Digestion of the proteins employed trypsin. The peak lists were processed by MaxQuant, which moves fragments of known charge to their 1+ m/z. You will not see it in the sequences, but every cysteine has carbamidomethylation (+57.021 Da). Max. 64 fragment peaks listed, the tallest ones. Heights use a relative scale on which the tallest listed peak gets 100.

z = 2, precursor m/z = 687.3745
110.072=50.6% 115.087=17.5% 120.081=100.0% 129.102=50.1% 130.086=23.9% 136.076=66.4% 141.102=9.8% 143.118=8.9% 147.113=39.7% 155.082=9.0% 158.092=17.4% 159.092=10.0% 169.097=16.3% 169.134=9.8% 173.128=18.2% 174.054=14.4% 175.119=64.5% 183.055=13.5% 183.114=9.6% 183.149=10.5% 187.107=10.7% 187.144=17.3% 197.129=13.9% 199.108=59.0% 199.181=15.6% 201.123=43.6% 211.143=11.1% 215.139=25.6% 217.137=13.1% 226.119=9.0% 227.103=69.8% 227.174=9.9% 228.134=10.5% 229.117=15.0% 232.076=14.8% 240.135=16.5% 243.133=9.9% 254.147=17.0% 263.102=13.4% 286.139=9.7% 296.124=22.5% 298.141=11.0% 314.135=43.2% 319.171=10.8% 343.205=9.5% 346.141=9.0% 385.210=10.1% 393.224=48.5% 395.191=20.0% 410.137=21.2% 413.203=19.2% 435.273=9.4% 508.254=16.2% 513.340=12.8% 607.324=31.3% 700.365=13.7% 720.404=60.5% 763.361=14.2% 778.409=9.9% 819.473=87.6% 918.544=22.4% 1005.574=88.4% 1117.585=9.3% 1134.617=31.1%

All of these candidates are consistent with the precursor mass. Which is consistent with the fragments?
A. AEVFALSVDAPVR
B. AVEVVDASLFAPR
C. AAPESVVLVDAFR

Answer: C
The b and y ions that match come to 1 for A, 2 for B and 10 for C.

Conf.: 0.99
Interpreted peaks:
mz,ion
115.087,a2
120.081,imm F
158.092,y1-NH3
175.119,y1
240.135,b3
286.139,internal-VDA
296.124,internal-PES-H2O
298.141,internal-APE
314.135,internal-PES
393.224,y3
413.203,internal-PESV
508.254,y4
607.324,y5
720.404,y6
819.473,y7
918.544,y8
1005.574,y9
1117.585,y10-NH3
1134.617,y10